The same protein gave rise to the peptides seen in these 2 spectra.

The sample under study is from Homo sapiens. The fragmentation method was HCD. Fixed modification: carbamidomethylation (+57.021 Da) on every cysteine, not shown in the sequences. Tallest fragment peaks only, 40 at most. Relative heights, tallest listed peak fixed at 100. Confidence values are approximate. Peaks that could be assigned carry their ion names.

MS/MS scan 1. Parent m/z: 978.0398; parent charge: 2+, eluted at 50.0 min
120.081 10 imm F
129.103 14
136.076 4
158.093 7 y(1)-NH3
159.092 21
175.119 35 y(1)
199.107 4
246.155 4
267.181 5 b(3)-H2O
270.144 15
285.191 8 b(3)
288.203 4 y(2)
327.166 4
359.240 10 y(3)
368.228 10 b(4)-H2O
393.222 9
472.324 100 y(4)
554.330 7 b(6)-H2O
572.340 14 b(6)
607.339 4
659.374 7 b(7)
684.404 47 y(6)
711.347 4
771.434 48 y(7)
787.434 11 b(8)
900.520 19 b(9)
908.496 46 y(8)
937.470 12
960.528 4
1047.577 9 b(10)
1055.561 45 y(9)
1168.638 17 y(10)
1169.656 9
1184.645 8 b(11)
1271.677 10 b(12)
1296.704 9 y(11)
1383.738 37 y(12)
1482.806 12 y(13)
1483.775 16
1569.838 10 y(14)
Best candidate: KGVTSVSQIFHSPDLAIR [high, 99%]

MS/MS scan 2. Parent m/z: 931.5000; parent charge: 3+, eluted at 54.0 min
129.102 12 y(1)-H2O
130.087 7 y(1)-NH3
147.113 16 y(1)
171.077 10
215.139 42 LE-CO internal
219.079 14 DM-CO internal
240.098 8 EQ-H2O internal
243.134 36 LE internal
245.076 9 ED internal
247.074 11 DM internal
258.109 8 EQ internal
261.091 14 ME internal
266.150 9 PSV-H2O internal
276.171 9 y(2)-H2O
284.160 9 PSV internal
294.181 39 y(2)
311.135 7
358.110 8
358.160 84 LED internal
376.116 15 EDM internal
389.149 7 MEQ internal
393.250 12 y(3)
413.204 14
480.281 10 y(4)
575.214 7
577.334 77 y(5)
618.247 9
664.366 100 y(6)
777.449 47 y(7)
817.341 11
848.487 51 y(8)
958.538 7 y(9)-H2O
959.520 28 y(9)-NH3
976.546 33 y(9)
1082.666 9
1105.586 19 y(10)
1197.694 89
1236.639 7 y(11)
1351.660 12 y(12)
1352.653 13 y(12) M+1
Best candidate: ILVPQNLKHRLEDMEQALSPSVFK [fairly high, 90%]

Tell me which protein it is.
Plasma protease C1 inhibitor (SERPING1, P05155).

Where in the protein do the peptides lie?
KGVTSVSQIFHSPDLAIR (216-233), ILVPQNLKHRLEDMEQALSPSVFK (357-380).

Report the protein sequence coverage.
8%, that is 42 of 500 residues.